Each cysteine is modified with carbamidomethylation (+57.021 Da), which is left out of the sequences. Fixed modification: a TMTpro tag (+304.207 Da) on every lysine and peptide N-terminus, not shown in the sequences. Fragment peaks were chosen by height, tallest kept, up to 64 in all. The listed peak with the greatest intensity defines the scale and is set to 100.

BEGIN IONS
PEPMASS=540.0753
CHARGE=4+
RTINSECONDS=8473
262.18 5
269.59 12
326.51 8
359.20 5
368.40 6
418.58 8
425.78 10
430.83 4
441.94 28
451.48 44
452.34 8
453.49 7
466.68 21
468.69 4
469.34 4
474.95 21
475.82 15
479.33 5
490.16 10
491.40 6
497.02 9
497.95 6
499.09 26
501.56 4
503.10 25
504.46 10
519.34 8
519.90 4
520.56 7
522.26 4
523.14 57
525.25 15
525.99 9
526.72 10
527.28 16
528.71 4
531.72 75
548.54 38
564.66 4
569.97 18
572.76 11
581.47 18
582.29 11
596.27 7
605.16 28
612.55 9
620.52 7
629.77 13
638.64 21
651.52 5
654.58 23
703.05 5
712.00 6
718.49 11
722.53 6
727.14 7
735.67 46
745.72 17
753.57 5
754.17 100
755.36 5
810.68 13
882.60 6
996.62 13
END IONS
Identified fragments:
- y1, 451.48
- y3, 651.52
- y3++, 326.51
- y4, 722.53
- y7++, 531.72
- y8++, 581.47
- y9++, 638.64
- y10++, 712.00
- b1, 418.58
- b2, 519.34
- b3, 620.52
- b4, 735.67
- b5, 882.60
- b6, 996.62
- b7++, 548.54
- b8++, 605.16
- b9++, 654.58
- b10++, 718.49
- b11++, 754.17
- b12++, 810.68
- y7-H2O++, 523.14
- y1 13C, 452.34
Best match: LTTDFNVIVQALSK (firm, 99%)
Molecular formula: C86[13C]14H167N19[15N]4O28
Monoisotopic mass: 2156.2702 Da
Precursor error: +0.9 ppm
Matched intensity: 56%
Backbone bonds with an ion: 13 of 13
From protein: Lupus La protein homolog (Ssb, P32067)
Protein positions: 61-74
Species: Mus musculus
Measured neutral mass: 2156.272 Da
Order not fixed by the main ion series: none

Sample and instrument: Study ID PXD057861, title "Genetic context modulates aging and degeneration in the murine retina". Source organism: Mus musculus. Sample details: material: retina; mixed conditions: nine mouse strains at 4, 12 and 18 months, both sexes, plus pooled carrier channel. Proteins were digested with trypsin. The peptide ions were fragmented by CID; the mass spectrometer was Orbitrap Eclipse. Fragment tolerance: 0.5 m/z.